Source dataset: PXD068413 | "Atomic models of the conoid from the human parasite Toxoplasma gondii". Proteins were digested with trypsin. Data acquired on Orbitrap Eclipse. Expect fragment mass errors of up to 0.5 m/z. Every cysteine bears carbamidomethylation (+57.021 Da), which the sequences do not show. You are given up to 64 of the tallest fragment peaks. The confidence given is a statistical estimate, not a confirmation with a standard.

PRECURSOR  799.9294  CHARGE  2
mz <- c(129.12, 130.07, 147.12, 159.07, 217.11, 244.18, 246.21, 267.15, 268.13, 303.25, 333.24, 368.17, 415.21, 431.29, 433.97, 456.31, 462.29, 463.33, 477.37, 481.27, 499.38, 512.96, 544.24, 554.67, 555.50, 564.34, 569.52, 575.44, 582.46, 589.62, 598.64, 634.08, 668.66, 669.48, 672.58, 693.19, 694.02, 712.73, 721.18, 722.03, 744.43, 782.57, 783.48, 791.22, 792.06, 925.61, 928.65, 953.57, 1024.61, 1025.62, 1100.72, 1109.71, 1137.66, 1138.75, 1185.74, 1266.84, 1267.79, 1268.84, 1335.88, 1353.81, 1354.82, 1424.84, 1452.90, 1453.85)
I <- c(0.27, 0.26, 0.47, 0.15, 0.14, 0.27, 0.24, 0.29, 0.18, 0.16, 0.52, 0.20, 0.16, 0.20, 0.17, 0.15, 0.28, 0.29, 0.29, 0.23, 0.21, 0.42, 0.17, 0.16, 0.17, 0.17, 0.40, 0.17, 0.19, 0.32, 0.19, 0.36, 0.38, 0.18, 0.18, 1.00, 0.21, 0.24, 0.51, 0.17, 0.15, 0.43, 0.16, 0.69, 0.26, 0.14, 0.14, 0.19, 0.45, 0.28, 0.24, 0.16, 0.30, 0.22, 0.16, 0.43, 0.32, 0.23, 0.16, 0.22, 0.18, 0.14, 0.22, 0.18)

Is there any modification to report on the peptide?
No reportable modification.

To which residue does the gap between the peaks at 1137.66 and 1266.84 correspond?
The gap is 129.18, which matches glutamate (E), residue mass 129.04.

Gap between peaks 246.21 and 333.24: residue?
The residue matching the gap of 87.03 is serine (S), residue mass 87.03.

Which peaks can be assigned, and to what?
147.12 [y1]; 246.21 [y2]; 333.24 [y3]; 462.29 [y4]; 575.44 [y5]; 1100.72 [y11]; 672.58 [y13^2]; 721.18 [y14^2]; 159.07 [b2]; 499.38 [b5]; 953.57 [b10]; 477.37 [b10^2]; 1024.61 [b11]; 512.96 [b11^2]; 1137.66 [b12]; 569.52 [b12^2]; 1266.84 [b13]; 634.08 [b13^2]; 1353.81 [b14]; 1452.90 [b15]; 129.12 [y1-H2O]; 481.27 [b5-H2O]; 1424.84 [a15]; 791.22 [p-H2O^2]; 1025.62 [b11 isotope]; 1138.75 [b12 isotope]; 1267.79 [b13 isotope]; 1354.82 [b14 isotope]; 1453.85 [b15 isotope]

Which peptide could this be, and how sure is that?
SAPSRPSGNVALESVK, 0.99